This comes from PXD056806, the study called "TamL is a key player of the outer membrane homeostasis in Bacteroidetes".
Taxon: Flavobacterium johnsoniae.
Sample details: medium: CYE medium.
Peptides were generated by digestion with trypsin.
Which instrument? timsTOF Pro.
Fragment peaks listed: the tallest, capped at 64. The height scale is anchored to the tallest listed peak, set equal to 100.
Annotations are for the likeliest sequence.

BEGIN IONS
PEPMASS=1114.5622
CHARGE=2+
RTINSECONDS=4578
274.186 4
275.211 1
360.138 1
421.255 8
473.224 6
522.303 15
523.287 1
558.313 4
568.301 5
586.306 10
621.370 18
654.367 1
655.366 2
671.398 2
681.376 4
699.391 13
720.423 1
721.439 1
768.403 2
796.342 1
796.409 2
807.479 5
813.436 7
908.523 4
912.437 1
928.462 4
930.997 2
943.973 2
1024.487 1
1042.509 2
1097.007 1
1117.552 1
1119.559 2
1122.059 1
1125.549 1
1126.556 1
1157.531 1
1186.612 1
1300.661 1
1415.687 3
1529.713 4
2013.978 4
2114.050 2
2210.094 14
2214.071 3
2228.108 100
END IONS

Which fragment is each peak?
  274.19 y2
  360.14 internal-TEE
  421.26 y3
  473.22 b4
  522.30 y4
  558.31 a5
  568.30 b5-H2O
  586.31 b5
  621.37 y5
  671.40 a6
  681.38 b6-H2O
  699.39 b6
  796.41 b7-NH3
  807.48 y7
  813.44 b7
  908.52 y8
  928.46 b8
  1024.49 b9-H2O
  1042.51 b9
  1157.53 b10
  1186.61 y10
  1300.66 y11
  1415.69 y12
  1529.71 y13
  2013.98 y17
  2228.11 prec

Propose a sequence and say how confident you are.
LTEELLNDNDYTSVVTFVR [high, 99%]

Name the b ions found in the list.
b4, b5, b6, b7, b8, b9 and b10.

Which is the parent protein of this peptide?
NAD(P)-binding domain-containing protein (Fjoh_3938, A5FCX2), residues 16 to 34.

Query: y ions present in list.
y2, y3, y4, y5, y7, y8, y10, y11, y12, y13 and y17.

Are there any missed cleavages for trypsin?
No missed cleavages.